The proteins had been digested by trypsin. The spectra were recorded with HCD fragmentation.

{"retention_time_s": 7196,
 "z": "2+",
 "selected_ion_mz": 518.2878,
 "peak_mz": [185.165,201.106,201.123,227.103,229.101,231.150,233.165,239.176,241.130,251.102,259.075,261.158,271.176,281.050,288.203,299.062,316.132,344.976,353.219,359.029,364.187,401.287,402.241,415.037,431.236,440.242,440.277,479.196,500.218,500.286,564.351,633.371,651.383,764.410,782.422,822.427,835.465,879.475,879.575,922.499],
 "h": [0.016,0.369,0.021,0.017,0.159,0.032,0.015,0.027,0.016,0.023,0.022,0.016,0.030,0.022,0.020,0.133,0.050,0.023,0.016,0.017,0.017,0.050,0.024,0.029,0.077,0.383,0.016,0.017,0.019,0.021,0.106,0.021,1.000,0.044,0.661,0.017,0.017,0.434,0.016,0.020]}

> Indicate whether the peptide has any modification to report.
No modification to report.

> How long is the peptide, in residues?
9 residues.

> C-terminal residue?
Arginine (R)

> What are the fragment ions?
201.106: internal PM-CO | 229.101: internal PM | 251.102: internal SY | 271.176: y2-NH3 | 288.203: y2 | 316.132: internal PMS | 364.187: internal SYI | 401.287: y3 | 431.236: y7-H2O^2+ | 440.242: y7^2+ | 479.196: internal PMSY | 564.351: y4 | 633.371: y5-H2O | 651.383: y5 | 764.410: y6-H2O | 782.422: y6 | 879.475: y7

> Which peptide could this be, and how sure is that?
GVPMSYILR (confidence 0.99)

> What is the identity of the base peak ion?
For m/z 651.383, the assignment is y5: the last 5 residues (SYILR), charge 1+.

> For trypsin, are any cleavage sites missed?
It has none.